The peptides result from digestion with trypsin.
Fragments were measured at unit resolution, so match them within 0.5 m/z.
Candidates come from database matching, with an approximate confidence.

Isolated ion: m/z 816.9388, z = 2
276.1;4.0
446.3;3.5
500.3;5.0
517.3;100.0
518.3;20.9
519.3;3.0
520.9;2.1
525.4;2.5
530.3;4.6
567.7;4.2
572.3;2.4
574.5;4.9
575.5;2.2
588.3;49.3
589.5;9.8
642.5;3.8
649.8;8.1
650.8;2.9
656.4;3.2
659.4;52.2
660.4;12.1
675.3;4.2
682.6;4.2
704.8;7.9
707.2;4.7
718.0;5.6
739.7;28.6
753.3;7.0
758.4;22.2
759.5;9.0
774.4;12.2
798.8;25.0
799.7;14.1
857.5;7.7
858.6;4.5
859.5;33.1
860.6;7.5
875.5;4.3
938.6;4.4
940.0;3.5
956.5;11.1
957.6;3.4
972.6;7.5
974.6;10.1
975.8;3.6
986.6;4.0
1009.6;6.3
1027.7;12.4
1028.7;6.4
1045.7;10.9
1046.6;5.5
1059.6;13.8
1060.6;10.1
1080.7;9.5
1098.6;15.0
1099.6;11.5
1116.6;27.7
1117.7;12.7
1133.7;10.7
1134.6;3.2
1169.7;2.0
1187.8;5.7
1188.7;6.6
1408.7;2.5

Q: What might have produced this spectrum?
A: LGFQQSLTVAAPGSTR
ID confidence: 99%
Other contenders: none

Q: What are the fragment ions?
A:
  276.1 y(2)
  517.3 y(5)
  588.3 y(6)
  659.4 y(7)
  758.4 y(8)
  859.5 y(9)
  972.6 y(10)
  1059.6 y(11)
  530.3 y(11)²⁺
  1187.8 y(12)
  446.3 b(4)
  774.4 b(7)
  875.5 b(8)
  974.6 b(9)
  1045.7 b(10)
  1116.6 b(11)
  500.3 y(5)-NH3
  1169.7 y(12)-H2O
  857.5 b(8)-H2O
  956.5 b(9)-H2O
  1027.7 b(10)-H2O
  1098.6 b(11)-H2O
  518.3 y(5) iso1
  589.5 y(6) iso1
  660.4 y(7) iso1
  759.5 y(8) iso1
  860.6 y(9) iso1
  1046.6 b(10) iso1
  1060.6 y(11) iso1
  1117.7 b(11) iso1

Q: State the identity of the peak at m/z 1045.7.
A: Identity of m/z 1045.7: b(10) - the first 10 residues (LGFQQSLTVA), charge 1+.

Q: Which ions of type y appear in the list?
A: y2, y5, y6, y7, y8, y9, y10, y11 and y12.

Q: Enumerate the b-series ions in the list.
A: b4, b7, b8, b9, b10 and b11.